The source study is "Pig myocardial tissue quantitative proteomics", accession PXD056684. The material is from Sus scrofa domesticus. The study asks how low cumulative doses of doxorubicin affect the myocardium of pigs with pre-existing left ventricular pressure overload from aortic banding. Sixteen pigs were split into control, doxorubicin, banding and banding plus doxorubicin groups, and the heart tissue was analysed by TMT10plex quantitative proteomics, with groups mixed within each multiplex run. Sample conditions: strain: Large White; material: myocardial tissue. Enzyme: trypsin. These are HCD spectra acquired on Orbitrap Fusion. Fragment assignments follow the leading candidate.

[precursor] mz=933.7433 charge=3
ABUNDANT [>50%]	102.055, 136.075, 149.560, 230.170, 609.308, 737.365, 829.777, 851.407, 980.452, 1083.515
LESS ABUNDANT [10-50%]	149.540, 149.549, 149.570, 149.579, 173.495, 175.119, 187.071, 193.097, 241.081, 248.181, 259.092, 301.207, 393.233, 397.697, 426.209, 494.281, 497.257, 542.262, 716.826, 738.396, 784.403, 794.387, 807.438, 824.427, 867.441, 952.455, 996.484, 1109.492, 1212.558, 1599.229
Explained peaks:
175.119 → y1 +R
497.257 → y3 +QH[Carbamidomethyl]
738.396 → y5 +QL
867.441 → y6 +E
996.484 → y7 +E
1083.515 → y8 +S
542.262 → y8++
1212.558 → y9 +E
716.826 → y11++ +GY
393.233 → b1 +[TMT6plex]-Y
494.281 → b2 +T
609.308 → b3 +D
737.365 → b4 +Q
794.387 → b5 +G
851.407 → b6 +G
980.452 → b7 +E
1109.492 → b8 +E
952.455 → a7
187.071 → int. GE
241.081 → int. EE-H2O
259.092 → int. EE
102.055 → immonium E
136.075 → immonium Y
230.170 → cleaved tag
Call: [TMT6plex]-YTDQGGEEEEGYESEEQLQH[Carbamidomethyl]R (0.75)
Neutral mass: 2798.208 Da